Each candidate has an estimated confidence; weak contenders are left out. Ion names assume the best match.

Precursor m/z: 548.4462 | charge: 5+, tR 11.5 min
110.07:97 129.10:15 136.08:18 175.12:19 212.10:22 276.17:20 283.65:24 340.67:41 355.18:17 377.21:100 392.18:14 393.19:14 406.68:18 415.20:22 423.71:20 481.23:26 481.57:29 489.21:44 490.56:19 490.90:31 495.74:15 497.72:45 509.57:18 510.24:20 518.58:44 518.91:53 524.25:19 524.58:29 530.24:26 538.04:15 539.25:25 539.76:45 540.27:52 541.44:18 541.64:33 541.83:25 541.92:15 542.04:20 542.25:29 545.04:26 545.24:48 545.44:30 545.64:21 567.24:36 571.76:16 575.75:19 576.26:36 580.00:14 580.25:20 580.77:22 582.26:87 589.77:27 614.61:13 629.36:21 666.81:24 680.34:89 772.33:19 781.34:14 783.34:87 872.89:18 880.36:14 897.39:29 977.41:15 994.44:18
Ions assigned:
- y1 +R, 175.12
- y2 +T, 276.17
- y3 +T, 377.21
- y6 +GT[Dehydrated]Y, 680.34
- y6++, 340.67
- y7 +C, 783.34
- y7++, 392.18
- y8 +N, 897.39
- y9 +P, 994.44
- y9++, 497.72
- b5, 629.36
- b7++ +NC, 423.71
- b9++ +GS, 495.74
- b10++ +S, 539.25
- b11++ +T, 589.77
- b13++ +PG, 666.81
- b14+++ +H, 490.56
- b15+++ +T, 524.25
- b17++ +AC, 872.89
- b17+++, 582.26
- b18+++ +P, 614.61
- y8-NH3, 880.36
- y9-NH3, 977.41
- y9-NH3++, 489.21
- y15-NH3++, 772.33
- b7-NH3++, 415.20
- b10-H2O++, 530.24
- b11-H2O++, 580.77
- parent-NH3^5, 545.04
- int(PN), 212.10
- int(TPGH), 393.19
- int(PGHTAC), 567.24
- immonium H, 110.07
- immonium Y, 136.08
- b14+++ 13C, 490.90
- b15+++ 13C, 524.58
- parent-NH3^5 13C, 545.24
- parent-NH3^5 13C2, 545.44
First choice: LRKCQNCGSSTPGHTACPNCGT[Dehydrated]YTTR
Est. probability: 85%
Not ruled out: anything else (15%)
Explained intensity: 66%; Cleavages seen: 15 of 25; Organism: Akkermansia muciniphila; Order not shown by the fragments: L1-Q5, N6-C7, G8-S9, P12-G13, A16-C17, G21-Y23

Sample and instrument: The sample derives from Akkermansia muciniphila ATCC BAA-835. Enzymatic digestion was performed using trypsin. Spectra were acquired by HCD fragmentation; the instrument was Orbitrap Exploris 480.